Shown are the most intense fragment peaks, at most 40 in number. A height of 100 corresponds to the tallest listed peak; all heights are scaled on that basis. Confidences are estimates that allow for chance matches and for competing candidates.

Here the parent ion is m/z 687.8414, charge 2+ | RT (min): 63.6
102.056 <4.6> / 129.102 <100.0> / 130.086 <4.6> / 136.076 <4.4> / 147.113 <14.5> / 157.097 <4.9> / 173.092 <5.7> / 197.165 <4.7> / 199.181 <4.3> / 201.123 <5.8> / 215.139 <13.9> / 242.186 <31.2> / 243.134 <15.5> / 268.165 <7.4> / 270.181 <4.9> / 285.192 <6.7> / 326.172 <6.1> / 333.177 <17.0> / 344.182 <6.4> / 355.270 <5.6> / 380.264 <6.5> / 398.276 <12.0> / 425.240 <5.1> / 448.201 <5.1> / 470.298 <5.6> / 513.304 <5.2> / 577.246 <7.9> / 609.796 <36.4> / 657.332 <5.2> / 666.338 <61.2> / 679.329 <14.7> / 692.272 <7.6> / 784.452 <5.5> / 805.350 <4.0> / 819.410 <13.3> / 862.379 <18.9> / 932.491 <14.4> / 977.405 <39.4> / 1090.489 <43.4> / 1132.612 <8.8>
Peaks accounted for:
* 129.102 = a1
* 1090.489 = y10
* 977.405 = y9
* 609.796 = y11^2
* 242.186 = internal KL
* 862.379 = y8
* 333.177 = y3
* 679.329 = prec-NH3^2
* 147.113 = y1
* 398.276 = b3
* 577.246 = y5
* 692.272 = y6
* 268.165 = b2-NH3
* 285.192 = b2
* 380.264 = b3-H2O
* 513.304 = b4
* 448.201 = y4
* 157.097 = b1
* 130.086 = y1-NH3
* 102.056 = imm. E
* 805.350 = y7
Best hit: [Carbamyl]-LKLDGLDEDGEK
How sure: 0.99
Alternative assignments: nothing close
Elemental formula: C57H95N15O24
Mass error: +0.6 ppm
Share of listed intensity explained: 67%
From protein: Alpha-2-macroglobulin receptor-associated protein (LRPAP1, P30533)
Residues: 96-107
Taxon: Homo sapiens
Order taken from the database: G10-E11

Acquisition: Species sampled: Homo sapiens. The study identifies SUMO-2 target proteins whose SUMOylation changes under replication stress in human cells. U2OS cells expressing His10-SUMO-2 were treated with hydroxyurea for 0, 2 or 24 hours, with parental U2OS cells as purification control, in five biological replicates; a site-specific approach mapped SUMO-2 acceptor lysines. The sample: strain: U2OS; treatment: untreated; time: 0 h; extract: His10-SUMO-2 conjugate purification (denaturing). Digest: trypsin. Fragmentation used: HCD.